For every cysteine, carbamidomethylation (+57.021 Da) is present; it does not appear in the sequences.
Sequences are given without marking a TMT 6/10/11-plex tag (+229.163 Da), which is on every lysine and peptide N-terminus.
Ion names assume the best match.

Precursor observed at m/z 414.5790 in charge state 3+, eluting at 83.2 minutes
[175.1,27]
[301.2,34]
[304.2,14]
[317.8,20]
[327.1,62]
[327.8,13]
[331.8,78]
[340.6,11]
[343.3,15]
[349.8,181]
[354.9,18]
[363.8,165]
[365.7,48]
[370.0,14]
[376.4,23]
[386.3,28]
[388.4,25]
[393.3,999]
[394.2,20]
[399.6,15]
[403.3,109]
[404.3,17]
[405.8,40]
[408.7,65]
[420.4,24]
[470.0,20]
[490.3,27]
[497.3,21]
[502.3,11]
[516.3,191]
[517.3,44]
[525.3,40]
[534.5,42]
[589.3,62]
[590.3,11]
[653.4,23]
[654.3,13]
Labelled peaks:
ion	m/z
y1 +R	175.1
y3 +VE	403.3
y4 +L	516.3
y5 +H	653.4
y5^2	327.1
b2 +LM[+15.9949]	490.3
b3 +V	589.3
b4^2 +H	363.8
b5^2 +L	420.4
b6^2 +V	470.0
b7^2 +E	534.5
y3-NH3	386.3
b7-H2O^2	525.3
y3 13C	404.3
y4 13C	517.3
b3 13C	590.3
Rank 1: LM[+15.9949]VHLVER (prob. 99%)
PTMs: oxidation on M2
Formula: C52[13C]4H97N14[15N]O14S
Mass error: -1.0 ppm
Bonds covered: 6 of 7
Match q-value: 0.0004
Source protein: Serine/threonine-protein kinase 25 (Stk25, Q9Z2W1)
Organism: Mus musculus
Residues the ladder does not order: L1-M2

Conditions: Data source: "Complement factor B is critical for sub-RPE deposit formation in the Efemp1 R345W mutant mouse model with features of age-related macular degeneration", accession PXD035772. Species of origin: Mus musculus. Proteolytic enzyme: trypsin. Instrument: Orbitrap Fusion Lumos, CID. MS2 resolution: low (0.5 m/z tolerance).